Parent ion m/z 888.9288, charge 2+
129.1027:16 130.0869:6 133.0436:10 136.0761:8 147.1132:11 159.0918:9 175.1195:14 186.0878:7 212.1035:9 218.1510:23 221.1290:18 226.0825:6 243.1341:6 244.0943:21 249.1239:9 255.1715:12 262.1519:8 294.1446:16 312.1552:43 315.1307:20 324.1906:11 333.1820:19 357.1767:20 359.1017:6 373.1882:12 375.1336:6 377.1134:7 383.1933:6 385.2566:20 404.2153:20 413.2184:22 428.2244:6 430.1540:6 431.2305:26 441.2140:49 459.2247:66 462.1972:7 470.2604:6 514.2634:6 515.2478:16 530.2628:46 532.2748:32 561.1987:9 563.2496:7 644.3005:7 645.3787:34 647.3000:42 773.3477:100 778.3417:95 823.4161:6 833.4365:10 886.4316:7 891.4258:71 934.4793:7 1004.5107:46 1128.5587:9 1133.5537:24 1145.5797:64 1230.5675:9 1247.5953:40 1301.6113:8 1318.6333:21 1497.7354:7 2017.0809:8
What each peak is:
m/z 147.1132: y1 +K
m/z 218.1510: y2 +A
m/z 404.2153: y4 +AD
m/z 532.2748: y5 +Q
m/z 647.3000: y6 +D
m/z 778.3417: y7 +M
m/z 891.4258: y8 +I
m/z 1004.5107: y9 +L
m/z 1133.5537: y10 +E
m/z 1247.5953: y11 +N
m/z 1318.6333: y12 +A
m/z 312.1552: b3 +(pyro)-QVT
m/z 459.2247: b4 +F
m/z 530.2628: b5 +A
m/z 644.3005: b6 +N
m/z 773.3477: b7 +E
m/z 886.4316: b8 +L
m/z 129.1027: y1-H2O
m/z 130.0869: y1-NH3
m/z 514.2634: y5-H2O
m/z 515.2478: y5-NH3
m/z 1230.5675: y11-NH3
m/z 1301.6113: y12-NH3
m/z 294.1446: b3-H2O
m/z 441.2140: b4-H2O
m/z 431.2305: a4
m/z 186.0878: AN internal
m/z 221.1290: TF-CO internal
m/z 226.0825: NE-H2O internal
m/z 243.1341: EL internal
m/z 244.0943: NE internal
m/z 249.1239: TF internal
m/z 315.1307: ANE internal
m/z 357.1767: NEL internal
m/z 375.1336: MDQ internal
m/z 462.1972: FANE internal
m/z 470.2604: NELI internal
Possible sequences:
- (pyro)-QVTFANELIMDQADAK - 99%
Modified residues: cyclisation to pyroglutamate on the N-terminus
Elemental formula: C77H121N19O27S
Theoretical neutral mass: 1775.8400 Da
Share of listed intensity explained: 74%
Bond coverage: 12 of 15
Species: Sordaria macrospora
Neutral mass: 1775.843 Da
Stretches of unproven order: Q1-T3, A13-D14

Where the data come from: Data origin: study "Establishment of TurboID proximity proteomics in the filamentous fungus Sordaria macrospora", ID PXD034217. Species: Sordaria macrospora. The digesting enzyme was trypsin. Source instrument: Q Exactive HF. Note that fragments of known charge are reported as if singly charged.